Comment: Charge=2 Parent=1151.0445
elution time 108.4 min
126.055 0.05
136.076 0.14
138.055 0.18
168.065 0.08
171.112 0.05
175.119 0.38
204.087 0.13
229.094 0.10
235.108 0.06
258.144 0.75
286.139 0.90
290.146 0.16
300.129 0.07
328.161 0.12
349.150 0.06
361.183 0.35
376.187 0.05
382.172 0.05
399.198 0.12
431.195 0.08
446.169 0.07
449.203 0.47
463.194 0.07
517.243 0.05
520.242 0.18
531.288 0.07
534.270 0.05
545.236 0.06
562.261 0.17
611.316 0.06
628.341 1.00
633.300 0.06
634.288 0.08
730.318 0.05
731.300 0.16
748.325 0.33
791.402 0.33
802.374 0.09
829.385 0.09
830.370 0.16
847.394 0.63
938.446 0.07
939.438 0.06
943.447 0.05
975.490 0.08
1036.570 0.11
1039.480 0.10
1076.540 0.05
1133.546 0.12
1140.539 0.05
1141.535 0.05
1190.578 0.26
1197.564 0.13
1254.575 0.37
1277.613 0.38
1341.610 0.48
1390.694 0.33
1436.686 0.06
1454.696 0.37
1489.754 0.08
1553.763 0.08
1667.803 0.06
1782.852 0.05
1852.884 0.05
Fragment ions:
175.119: y1
290.146: y2
361.183: y3
531.288: y5
628.341: y6
791.402: y7
938.446: y8
1039.480: y9
1140.539: y10
1197.564: y11
1254.575: y12
1341.610: y13
1454.696: y14
1553.763: y15
1667.803: y16
1852.884: y18
286.139: b2
449.203: b3
520.242: b4
634.288: b5
748.325: b6
847.394: b7
611.316: y6-NH3
975.490: y9-CH4SO
1076.540: y10-CH4SO
562.261: y10-NH3++
1190.578: y12-CH4SO
1277.613: y13-CH4SO
1390.694: y14-CH4SO
1436.686: y14-H2O
1489.754: y15-CH4SO
431.195: b3-H2O
730.318: b6-H2O
731.300: b6-NH3
829.385: b7-H2O
830.370: b7-NH3
943.447: b8-NH3
258.144: a2
171.112: int GI
229.094: int NN
235.108: int YA
300.129: int ANN
328.161: int NNV
349.150: int YAN
399.198: int ANNV
463.194: int YANN
136.076: Imm-Y
1141.535: y10 isotope
Peptide: D[Carbamidomethyl]LYANNVLSGGTTM[Oxidation]YPGIADR
Conf.: favoured
Close rivals: [Carbamidomethyl]-DLYANNVLSGGTTM[Oxidation]YPGIADR [outside chance]
These differ only in where the modification sits.

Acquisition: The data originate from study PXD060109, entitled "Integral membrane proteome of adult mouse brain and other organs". Material from Mus musculus was analysed. Proteolysis was carried out with trypsin.